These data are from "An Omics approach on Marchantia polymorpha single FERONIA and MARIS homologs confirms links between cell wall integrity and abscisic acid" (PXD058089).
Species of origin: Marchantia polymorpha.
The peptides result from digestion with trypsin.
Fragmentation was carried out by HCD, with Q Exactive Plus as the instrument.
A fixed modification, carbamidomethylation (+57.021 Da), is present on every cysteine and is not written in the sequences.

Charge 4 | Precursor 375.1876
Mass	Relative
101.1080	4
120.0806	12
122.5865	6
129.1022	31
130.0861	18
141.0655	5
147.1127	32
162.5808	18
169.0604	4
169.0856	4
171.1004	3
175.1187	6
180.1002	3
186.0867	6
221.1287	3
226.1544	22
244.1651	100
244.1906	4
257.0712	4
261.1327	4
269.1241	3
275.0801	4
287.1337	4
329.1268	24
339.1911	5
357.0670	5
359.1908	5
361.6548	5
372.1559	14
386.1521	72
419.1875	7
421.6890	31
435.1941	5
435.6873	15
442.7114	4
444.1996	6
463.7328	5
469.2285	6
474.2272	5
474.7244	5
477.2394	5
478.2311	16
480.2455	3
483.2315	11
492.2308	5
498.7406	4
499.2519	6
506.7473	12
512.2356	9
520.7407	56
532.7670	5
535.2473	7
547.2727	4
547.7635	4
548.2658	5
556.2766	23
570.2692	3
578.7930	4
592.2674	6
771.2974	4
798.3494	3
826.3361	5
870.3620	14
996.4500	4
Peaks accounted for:
mz,ion
101.1080,K immonium
120.0806,F immonium
122.5865,y2++
129.1022,y1-H2O
130.0861,y1-NH3
147.1127,y1
169.0604,b2-NH3
180.1002,y3++
186.0867,b2
226.1544,y2-H2O
244.1651,y2
269.1241,b3-H2O
287.1337,b3
359.1908,y3
474.2272,y9-H2O++
474.7244,y9-NH3++
483.2315,y9++
532.7670,y10++
771.2974,b7
870.3620,b8
Sequence: ANTFVAEVIGVDPK with a calcium ion in place of two protons (+37.947 Da); the site is not settled
Probability correct: 0.90
Neutral mass: 1496.721 Da